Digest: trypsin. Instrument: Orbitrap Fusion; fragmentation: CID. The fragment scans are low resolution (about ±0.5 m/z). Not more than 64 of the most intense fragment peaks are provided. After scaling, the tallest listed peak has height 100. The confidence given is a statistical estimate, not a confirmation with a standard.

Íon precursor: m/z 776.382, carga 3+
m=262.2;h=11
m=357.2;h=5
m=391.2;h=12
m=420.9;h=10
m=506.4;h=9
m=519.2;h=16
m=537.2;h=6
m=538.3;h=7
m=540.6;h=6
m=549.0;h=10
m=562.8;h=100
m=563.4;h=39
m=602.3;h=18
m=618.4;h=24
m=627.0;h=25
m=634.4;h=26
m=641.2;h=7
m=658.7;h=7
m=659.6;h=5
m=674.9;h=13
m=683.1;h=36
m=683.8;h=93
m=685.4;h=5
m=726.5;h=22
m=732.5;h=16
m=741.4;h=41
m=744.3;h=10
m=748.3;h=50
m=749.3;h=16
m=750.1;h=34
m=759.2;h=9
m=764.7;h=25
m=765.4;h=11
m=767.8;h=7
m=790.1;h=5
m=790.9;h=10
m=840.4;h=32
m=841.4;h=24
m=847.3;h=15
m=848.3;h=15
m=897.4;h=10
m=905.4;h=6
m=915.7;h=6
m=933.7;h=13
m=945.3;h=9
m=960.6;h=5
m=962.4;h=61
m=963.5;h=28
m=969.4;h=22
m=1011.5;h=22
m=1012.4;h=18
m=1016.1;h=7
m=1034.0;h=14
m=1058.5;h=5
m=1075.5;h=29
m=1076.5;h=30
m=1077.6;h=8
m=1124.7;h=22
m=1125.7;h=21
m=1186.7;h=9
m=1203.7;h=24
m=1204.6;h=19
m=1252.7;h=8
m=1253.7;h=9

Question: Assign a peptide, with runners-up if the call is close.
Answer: (tmt)-FC(cam)FGVGNIQLDVNDGAESR [99%]

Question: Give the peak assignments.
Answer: 262.2 = y2+, 391.2 = y3+, 519.2 = y5+, 748.3 = y7+, 962.4 = y9+, 1075.5 = y10+, 538.3 = y10++, 1203.7 = y11+, 602.3 = y11++, 658.7 = y12++, 744.3 = y14++, 537.2 = b2+, 741.4 = b4+, 840.4 = b5+, 420.9 = b5++, 897.4 = b6+, 1011.5 = b7+, 506.4 = b7++, 1124.7 = b8+, 562.8 = b8++, 1252.7 = b9+, 627.0 = b9++, 683.8 = b10++, 905.4 = b14++, 933.7 = b15++, 969.4 = b16++, 1034.0 = b17++, 1058.5 = y10-NH3+, 847.3 = y8+ or b13++, 749.3 = y7+ 13C, 963.5 = y9+ 13C, 1012.4 = b7+ 13C, 1204.6 = y11+ 13C

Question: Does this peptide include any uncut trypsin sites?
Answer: No missed sites.